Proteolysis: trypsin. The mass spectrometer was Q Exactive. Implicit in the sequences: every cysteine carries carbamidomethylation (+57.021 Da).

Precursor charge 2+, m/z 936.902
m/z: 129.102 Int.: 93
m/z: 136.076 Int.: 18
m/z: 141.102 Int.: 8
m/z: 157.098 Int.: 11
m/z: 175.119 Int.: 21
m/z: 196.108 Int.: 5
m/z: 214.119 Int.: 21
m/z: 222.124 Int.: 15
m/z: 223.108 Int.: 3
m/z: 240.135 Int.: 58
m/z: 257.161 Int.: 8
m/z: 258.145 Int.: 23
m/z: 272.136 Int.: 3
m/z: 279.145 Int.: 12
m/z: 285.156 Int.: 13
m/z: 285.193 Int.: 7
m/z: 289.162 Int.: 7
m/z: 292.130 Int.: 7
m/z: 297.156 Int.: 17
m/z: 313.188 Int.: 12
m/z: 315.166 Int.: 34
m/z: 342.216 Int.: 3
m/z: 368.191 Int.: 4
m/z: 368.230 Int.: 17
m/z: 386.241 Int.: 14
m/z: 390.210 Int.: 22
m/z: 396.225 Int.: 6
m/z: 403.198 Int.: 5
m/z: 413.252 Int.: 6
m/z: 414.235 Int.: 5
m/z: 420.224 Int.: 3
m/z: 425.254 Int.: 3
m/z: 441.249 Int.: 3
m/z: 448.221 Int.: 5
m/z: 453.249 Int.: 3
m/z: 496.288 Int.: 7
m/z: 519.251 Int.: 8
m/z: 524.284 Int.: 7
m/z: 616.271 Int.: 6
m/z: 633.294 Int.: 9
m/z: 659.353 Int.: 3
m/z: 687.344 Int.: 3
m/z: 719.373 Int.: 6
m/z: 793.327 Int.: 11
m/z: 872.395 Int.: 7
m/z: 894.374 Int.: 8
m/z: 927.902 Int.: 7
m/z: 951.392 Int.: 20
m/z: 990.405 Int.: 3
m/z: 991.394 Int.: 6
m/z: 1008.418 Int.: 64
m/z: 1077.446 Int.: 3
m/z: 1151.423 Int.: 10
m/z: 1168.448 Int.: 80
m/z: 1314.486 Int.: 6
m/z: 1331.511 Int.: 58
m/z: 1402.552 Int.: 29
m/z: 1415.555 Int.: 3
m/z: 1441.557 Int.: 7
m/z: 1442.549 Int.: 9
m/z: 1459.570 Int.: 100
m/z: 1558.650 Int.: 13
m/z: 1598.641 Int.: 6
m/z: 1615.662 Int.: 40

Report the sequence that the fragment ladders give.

Precursor (2+) at m/z 936.902: neutral mass 1871.789 Da.

y ions: C-terminus first, starting mass water plus a proton (19.018):
y1 175.119: +156.101 = R
y2 289.162: +114.043 = N
y3 390.210: +101.048 = T
y4 519.251: +129.041 = E
y5 633.294: +114.043 = N
y6 793.327: +160.033 = C(+57.02)
y7 894.374: +101.047 = T
y8 951.392: +57.018 = G
y9 1008.418: +57.026 = G
y10 1168.448: +160.030 = C(+57.02)
y11 1331.511: +163.063 = Y
y12 1402.552: +71.041 = A
y13 1459.570: +57.018 = G
y14 1558.650: +99.080 = V
y15 1615.662: +57.012 = G
The gap from the last y ion to the whole peptide (MH+) is 257.13, which corresponds to a gap that fits A + W, or E + K, or R + T (order open)

b ions read from the N-terminal end; the starting point is a proton (1.007):
b2 258.145: +257.138 = a gap that fits E + K, or R + T (order open)
b3 315.166: +57.021 = G
b4 414.235: +99.069 = V

Together the steps give <gap 257.138>GVGAYCGGTCNETNR, with each open stretch written as its mass.

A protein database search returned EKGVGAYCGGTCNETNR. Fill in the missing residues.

257.138 = EK (calculated 257.138)
Total: 1871.789 Da calculated, 1871.789 Da from the precursor.

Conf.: near certain
Fragment ions:
* 129.102 = internal-GV-CO
* 136.076 = immonium Y
* 157.098 = internal-GV
* 175.119 = y1
* 214.119 = internal-GVG
* 240.135 = b2-H2O
* 258.145 = b2
* 272.136 = y2-NH3
* 285.156 = internal-GVGA
* 285.193 = internal-KGV
* 289.162 = y2
* 292.130 = internal-GAY
* 297.156 = b3-H2O
* 315.166 = b3
* 342.216 = internal-KGVG
* 386.241 = a4
* 390.210 = y3
* 396.225 = b4-H2O
* 414.235 = b4
* 453.249 = b5-H2O
* 519.251 = y4
* 524.284 = b6-H2O
* 616.271 = y5-NH3
* 633.294 = y5
* 687.344 = b7-H2O
* 793.327 = y6
* 894.374 = y7
* 927.902 = precursor-H2O++
* 951.392 = y8
* 990.405 = y9-H2O
* 991.394 = y9-NH3
* 1008.418 = y9
* 1151.423 = y10-NH3
* 1168.448 = y10
* 1314.486 = y11-NH3
* 1331.511 = y11
* 1402.552 = y12
* 1441.557 = y13-H2O
* 1442.549 = y13-NH3
* 1459.570 = y13
* 1558.650 = y14
* 1598.641 = y15-NH3
* 1615.662 = y15